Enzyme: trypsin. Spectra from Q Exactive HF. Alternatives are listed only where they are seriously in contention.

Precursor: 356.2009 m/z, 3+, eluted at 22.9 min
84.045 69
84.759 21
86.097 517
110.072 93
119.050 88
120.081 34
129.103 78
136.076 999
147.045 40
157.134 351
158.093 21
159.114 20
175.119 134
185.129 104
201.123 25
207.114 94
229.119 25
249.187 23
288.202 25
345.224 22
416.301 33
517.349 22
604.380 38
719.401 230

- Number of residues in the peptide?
  The peptide is 9 residues long.

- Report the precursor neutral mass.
  The expression (m/z − 1.00728) × 3 evaluates to 1065.581 Da.

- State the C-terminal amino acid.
  Arginine (R)

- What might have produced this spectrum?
    YAIDSTKLR [0.99]

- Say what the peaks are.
  86.097: imm(L/I) | 136.076: imm(Y) | 157.134: AI-28 internal | 158.093: y1-17 | 175.119: y1 | 185.129: AI internal | 201.123: ID-28 internal | 207.114: a2 | 229.119: ID internal | 288.202: y2 | 416.301: y3 | 517.349: y4 | 604.380: y5 | 719.401: y6

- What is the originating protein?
  dTDP-glucose 4,6-dehydratase (NS220_11990, A0A147EVQ8, Microbacterium testaceum), residues 278 to 286 (not unique: other genes encoding it, 4).

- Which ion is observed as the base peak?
  The peak at m/z 136.076 belongs to imm(Y), i.e. the immonium ion of tyrosine.